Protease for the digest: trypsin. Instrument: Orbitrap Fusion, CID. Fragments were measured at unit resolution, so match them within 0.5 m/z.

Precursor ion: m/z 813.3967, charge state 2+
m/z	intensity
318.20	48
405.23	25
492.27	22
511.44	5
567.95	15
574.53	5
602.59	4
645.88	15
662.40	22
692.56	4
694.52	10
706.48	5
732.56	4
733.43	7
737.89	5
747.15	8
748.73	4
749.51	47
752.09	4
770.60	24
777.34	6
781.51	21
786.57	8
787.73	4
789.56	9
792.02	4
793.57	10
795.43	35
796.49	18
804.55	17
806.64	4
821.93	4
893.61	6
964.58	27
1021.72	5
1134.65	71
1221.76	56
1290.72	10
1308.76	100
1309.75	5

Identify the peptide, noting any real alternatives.
- [TMT6plex]-VYAENSAGLSSPSD (confident)

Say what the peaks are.
- 1308.76: b11
- 1134.65: y12 or b9
- 1221.76: b10
- 318.20: y3
- 964.58: b7
- 405.23: y4
- 662.40: y7
- 492.27: y5
- 804.55: p-H2O++
- 1290.72: b11-H2O
- 789.56: b5-NH3
- 733.43: y8
- 893.61: b6
- 1021.72: b8
- 1309.75: b11 isotope
- 692.56: b4
- 806.64: b5

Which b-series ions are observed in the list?
b4, b5, b6, b7, b8, b10 and b11.

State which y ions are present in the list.
y3, y4, y5, y7 and y8.

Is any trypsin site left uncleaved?
The peptide contains none.

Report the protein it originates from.
Titin (Ttn, A2ASS6), residues 29620 to 29633.